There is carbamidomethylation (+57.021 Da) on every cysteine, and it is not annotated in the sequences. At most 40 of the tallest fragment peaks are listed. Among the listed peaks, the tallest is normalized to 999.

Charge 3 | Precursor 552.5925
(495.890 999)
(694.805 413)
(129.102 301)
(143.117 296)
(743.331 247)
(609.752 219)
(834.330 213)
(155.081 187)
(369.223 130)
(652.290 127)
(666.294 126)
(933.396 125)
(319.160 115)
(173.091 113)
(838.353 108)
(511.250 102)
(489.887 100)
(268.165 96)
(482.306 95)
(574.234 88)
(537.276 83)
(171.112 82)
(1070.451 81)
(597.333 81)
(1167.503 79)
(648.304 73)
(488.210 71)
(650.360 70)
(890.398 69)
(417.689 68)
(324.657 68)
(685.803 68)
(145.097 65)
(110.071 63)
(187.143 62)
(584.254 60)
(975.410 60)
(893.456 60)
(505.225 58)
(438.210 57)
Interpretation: GLPGLAGDHGEFGEKGD (0.99)
Formula: C71H106N20O26
Intensity explained: 63%
Cleavages seen: 10 of 16
Source protein: Complement C1q subcomponent subunit B (C1QB, P02746)
Order not fixed by the main ion series: G1-L2, G7-D8, G10-E11, G13-E14, K15-D17
Labelled peaks:
- y3, 319.160
- y5, 505.225
- y6, 652.290
- y8, 838.353
- y9, 975.410
- y9^2+, 488.210
- y11^2+, 574.234
- y12^2+, 609.752
- y13^2+, 666.294
- y14^2+, 694.805
- y15^2+, 743.331
- y15^3+, 495.890
- b2, 171.112
- b3, 268.165
- y14-H2O^2+, 685.803
- a2, 143.117
- internal-PG, 155.081
- internal-PGLAGD, 511.250
- imm(H), 110.071

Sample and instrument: Sample species: Homo sapiens. How were the ions fragmented? By HCD.